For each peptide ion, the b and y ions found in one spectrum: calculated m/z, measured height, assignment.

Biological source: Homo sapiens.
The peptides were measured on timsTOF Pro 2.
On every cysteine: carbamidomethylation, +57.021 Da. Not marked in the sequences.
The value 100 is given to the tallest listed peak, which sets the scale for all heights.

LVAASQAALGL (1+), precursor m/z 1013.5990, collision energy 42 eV
	355.234 | 35 b4+
	570.325 | 33 b6+
	572.340 | 41 y6+
	641.362 | 52 b7+
	659.372 | 97 y7+
	712.399 | 96 b8+
	730.409 | 35 y8+
	801.446 | 27 y9+
	825.483 | 100 b9+
	882.504 | 74 b10+

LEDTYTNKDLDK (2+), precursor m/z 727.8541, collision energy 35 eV
	262.140 | 77 y2+
	358.161 | 91 b3+
	375.224 | 47 y3+
	459.209 | 75 b4+
	490.251 | 100 y4+
	618.346 | 99 y5+
	622.272 | 70 b5+
	723.320 | 71 b6+
	732.389 | 56 y6+
	833.436 | 92 y7+
	965.457 | 58 b8+
	996.500 | 65 y8+
	1080.484 | 10 b9+
	1097.547 | 71 y9+
	1212.574 | 11 y10+
	1308.595 | 43 b11+

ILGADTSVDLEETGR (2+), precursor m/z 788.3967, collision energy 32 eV
	227.175 | 79 b2+
	284.197 | 89 b3+
	333.188 | 81 y3+
	355.234 | 100 b4+
	462.231 | 61 y4+
	470.261 | 75 b5+
	571.309 | 69 b6+
	591.273 | 69 y5+
	658.341 | 72 b7+
	704.357 | 85 y6+
	757.409 | 64 b8+
	819.384 | 89 y7+
	918.453 | 57 y8+
	1005.485 | 67 y9+
	1106.532 | 41 y10+
	1114.563 | 31 b11+
	1221.559 | 55 y11+
	1292.596 | 56 y12+
	1349.618 | 58 y13+
	1462.702 | 51 y14+